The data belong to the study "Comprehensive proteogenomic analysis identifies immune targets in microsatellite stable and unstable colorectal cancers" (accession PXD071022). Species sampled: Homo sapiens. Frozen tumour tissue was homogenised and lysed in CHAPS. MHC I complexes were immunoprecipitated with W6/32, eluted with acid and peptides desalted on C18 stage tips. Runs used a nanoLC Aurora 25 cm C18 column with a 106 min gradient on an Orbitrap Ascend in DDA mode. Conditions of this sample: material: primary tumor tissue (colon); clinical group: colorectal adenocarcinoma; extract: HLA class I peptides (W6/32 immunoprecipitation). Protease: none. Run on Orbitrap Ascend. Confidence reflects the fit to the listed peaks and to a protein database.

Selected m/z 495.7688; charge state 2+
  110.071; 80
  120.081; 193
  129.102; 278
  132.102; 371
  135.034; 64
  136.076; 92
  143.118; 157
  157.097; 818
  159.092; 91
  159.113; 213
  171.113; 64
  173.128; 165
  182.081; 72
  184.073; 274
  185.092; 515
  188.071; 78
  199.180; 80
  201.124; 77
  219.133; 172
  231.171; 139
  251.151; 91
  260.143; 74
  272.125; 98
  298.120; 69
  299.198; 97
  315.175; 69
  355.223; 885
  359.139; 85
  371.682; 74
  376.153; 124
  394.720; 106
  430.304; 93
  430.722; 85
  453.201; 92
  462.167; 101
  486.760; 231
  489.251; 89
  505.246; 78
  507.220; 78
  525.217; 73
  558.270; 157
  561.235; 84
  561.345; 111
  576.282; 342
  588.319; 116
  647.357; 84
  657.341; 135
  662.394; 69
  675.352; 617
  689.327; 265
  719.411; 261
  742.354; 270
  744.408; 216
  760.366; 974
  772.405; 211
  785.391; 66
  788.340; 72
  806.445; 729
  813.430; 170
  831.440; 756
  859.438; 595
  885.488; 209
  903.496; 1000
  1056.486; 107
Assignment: SPSGTMKAVL (almost certain, 99%)
Modifications: none | Chemical formula: C42H75N11O14S | Theoretical neutral mass: 989.5216 Da | Precursor mass error: +1.5 ppm | Explained intensity: 56% | Cleavages seen: 9 of 9 | Protein: Acylamino-acid-releasing enzyme (APEH, P13798) | Protein positions: 97-106
What each peak is:
  110.071; 80 unknown
  120.081; 193 unknown
  129.102; 278 unknown
  132.102; 371 y1
  135.034; 64 unknown
  136.076; 92 unknown
  143.118; 157 int(AV-CO)
  157.097; 818 a2
  159.092; 91 unknown
  159.113; 213 unknown
  171.113; 64 int(AV)
  173.128; 165 unknown
  182.081; 72 unknown
  184.073; 274 unknown
  185.092; 515 b2
  188.071; 78 unknown
  199.180; 80 unknown
  201.124; 77 unknown
  219.133; 172 unknown
  231.171; 139 y2
  251.151; 91 unknown
  260.143; 74 int(MK)
  272.125; 98 b3
  298.120; 69 unknown
  299.198; 97 unknown
  315.175; 69 unknown
  355.223; 885 unknown
  359.139; 85 unknown
  371.682; 74 b8-H2O²⁺
  376.153; 124 unknown
  394.720; 106 y8-H2O²⁺
  430.304; 93 y4
  430.722; 85 unknown
  453.201; 92 unknown
  462.167; 101 unknown
  486.760; 231 p-H2O²⁺
  489.251; 89 unknown
  505.246; 78 unknown
  507.220; 78 unknown
  525.217; 73 unknown
  558.270; 157 unknown
  561.235; 84 b6
  561.345; 111 y5
  576.282; 342 unknown
  588.319; 116 unknown
  647.357; 84 unknown
  657.341; 135 unknown
  662.394; 69 y6
  675.352; 617 unknown
  689.327; 265 b7
  719.411; 261 y7
  742.354; 270 b8-H2O
  744.408; 216 unknown
  760.366; 974 b8
  772.405; 211 unknown
  785.391; 66 unknown
  788.340; 72 unknown
  806.445; 729 y8
  813.430; 170 unknown
  831.440; 756 a9
  859.438; 595 b9
  885.488; 209 y9-H2O
  903.496; 1000 y9
  1056.486; 107 unknown